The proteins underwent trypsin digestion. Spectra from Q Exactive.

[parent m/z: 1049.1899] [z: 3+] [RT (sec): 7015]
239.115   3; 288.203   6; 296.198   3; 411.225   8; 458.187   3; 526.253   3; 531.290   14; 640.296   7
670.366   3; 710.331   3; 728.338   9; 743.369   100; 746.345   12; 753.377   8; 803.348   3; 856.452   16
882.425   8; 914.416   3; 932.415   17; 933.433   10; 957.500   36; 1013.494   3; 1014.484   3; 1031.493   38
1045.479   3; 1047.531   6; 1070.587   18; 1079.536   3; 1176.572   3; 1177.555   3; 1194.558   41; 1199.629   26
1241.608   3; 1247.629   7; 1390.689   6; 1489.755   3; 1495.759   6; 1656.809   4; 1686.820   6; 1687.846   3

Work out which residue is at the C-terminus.
Arginine, i.e. R.

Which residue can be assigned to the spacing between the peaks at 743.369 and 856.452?
The gap amounts to 113.083; the matching residue is leucine or isoleucine (L/I) at residue mass 113.084.

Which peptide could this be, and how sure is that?
  HTSFSSVWVYPVVDDNIEITIPDNEIR 99%

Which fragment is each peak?
ion	m/z
b_2	239.115
y_2	288.203
internal PVV	296.198
internal PVVD	411.225
internal DDNI	458.187
internal PVVDD	526.253
y_4	531.290
internal PVVDDN	640.296
b_7-H2O	728.338
y_6	743.369
b_7	746.345
y_7	856.452
b_8-H2O	914.416
y_8	957.500
b_9-H2O	1013.494
b_9	1031.493
y_9	1070.587
b_10	1194.558
y_10	1199.629
b_22-H2O^2	1241.608
b_12	1390.689
b_13	1489.755
y_26-H2O^2	1495.759
y_14	1656.809

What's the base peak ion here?
m/z 743.369 represents y_6, namely the last 6 residues (PDNEIR), charge 1+.

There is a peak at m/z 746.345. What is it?
The peak at m/z 746.345 is the ion b_7, which here means the first 7 residues (HTSFSSV), charge 1+.

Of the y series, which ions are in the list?
y2, y4, y6, y7, y8, y9, y10 and y14.